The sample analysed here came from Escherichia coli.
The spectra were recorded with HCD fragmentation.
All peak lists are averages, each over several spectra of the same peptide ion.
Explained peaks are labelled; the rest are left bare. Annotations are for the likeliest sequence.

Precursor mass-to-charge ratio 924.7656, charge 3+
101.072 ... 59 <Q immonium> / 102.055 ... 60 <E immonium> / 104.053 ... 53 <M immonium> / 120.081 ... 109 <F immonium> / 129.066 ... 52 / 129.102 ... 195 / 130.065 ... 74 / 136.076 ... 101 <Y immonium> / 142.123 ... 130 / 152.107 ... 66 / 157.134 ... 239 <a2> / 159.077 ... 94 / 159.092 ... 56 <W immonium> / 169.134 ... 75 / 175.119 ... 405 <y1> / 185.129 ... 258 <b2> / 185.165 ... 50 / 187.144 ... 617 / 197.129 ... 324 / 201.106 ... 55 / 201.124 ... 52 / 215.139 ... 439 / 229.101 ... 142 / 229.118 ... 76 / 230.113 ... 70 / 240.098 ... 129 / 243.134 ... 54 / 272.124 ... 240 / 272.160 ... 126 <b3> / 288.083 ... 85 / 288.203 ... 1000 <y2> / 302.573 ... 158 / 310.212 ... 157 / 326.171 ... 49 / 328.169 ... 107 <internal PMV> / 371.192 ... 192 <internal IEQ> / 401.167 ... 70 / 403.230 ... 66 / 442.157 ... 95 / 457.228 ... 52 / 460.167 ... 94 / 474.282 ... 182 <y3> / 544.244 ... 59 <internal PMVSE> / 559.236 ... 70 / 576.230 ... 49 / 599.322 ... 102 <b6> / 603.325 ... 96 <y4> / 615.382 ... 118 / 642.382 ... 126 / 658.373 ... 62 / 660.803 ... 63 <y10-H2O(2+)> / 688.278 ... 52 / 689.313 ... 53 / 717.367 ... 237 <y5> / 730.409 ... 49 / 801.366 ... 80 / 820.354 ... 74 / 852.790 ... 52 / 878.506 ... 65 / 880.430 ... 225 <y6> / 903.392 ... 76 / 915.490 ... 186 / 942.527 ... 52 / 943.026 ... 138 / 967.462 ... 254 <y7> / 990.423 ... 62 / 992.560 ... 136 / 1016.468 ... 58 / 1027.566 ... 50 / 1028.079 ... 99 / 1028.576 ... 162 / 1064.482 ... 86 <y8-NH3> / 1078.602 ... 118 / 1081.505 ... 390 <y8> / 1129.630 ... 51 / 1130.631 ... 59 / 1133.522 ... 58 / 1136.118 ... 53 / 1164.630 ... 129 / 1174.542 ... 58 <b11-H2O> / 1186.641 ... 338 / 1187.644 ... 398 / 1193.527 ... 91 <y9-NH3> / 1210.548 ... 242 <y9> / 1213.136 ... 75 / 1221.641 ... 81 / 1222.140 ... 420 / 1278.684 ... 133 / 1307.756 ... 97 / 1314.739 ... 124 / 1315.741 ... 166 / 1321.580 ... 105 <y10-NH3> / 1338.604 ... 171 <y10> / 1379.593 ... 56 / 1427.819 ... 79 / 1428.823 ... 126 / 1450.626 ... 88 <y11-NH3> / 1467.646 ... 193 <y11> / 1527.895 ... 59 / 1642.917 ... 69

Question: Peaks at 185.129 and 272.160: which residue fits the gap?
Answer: Gap of 87.031 observed, consistent with residue mass 87.032 for serine (S).

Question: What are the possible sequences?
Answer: {"ALSPMVSEFETIEQENSYNEWLR": "near certain, 99%"}

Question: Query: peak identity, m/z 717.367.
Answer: m/z: 717.367 | Ion: y5 | Description: the last 5 residues (NEWLR), charge 1+

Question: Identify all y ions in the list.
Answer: y1, y2, y3, y4, y5, y6, y7, y8, y9, y10 and y11.